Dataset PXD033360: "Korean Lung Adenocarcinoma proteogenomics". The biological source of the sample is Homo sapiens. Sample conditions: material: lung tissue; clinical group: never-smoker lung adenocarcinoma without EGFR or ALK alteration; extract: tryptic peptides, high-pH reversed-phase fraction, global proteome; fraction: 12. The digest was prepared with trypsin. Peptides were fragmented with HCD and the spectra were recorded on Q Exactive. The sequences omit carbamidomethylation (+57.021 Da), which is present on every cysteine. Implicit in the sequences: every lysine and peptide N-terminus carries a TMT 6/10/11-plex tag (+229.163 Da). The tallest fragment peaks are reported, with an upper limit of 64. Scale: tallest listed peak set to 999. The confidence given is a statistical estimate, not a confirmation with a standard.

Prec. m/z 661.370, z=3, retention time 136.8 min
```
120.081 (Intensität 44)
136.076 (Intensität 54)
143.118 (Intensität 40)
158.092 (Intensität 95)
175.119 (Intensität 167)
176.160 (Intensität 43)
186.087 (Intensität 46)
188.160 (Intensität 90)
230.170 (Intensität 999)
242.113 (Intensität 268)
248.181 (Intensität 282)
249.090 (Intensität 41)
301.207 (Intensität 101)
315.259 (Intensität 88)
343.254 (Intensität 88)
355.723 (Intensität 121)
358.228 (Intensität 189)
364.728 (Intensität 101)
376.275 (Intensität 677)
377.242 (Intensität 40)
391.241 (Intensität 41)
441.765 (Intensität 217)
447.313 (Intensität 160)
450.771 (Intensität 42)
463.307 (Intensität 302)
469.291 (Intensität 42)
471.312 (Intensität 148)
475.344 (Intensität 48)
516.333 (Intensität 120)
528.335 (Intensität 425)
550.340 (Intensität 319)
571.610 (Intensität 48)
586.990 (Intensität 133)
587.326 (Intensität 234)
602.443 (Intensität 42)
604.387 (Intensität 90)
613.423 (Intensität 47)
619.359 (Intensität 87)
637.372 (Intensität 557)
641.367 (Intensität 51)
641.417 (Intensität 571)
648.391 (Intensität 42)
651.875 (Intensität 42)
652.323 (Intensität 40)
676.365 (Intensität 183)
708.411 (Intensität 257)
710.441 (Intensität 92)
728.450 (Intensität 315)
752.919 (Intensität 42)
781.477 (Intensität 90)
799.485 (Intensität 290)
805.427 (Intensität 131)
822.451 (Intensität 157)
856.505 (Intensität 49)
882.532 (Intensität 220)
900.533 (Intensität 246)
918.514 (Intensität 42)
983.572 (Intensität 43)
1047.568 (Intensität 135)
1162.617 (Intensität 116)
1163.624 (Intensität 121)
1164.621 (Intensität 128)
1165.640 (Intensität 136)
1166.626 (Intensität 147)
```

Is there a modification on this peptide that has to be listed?
Yes, the peptide bears oxidation on M8.

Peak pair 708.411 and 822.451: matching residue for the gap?
That is a gap of 114.040, so it matches asparagine (N) (residue mass 114.043).

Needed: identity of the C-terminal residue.
Lysine, i.e. K.

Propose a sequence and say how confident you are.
{"QLGISATM(+15.99)LNASSSK": "99%"}

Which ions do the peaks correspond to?
230.170 (tag ion); 376.275 (y1); 641.417 (b4); 637.372 (y4); 528.335 (b3); 550.340 (y3); 728.450 (b5); 463.307 (y2); 799.485 (b6); 708.411 (y5); 900.533 (b7); 882.532 (b7-H2O); 358.228 (b1); 822.451 (y6); 471.312 (b2); 1047.568 (b8); 805.427 (y6-NH3); 158.092 (NA-CO internal); 710.441 (b5-H2O); 781.477 (b6-H2O); 619.359 (y4-H2O); 613.423 (a4); 186.087 (NA internal); 983.572 (b8-CH4SO); 918.514 (y7-NH3); 249.090 (TM(+15.99) internal)

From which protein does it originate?
ATP-dependent DNA helicase Q1 (RECQL, P46063), residues 153 to 167.

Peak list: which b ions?
b1, b2, b3, b4, b5, b6, b7 and b8.

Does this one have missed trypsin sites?
There are none.

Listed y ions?
y1, y2, y3, y4, y5 and y6.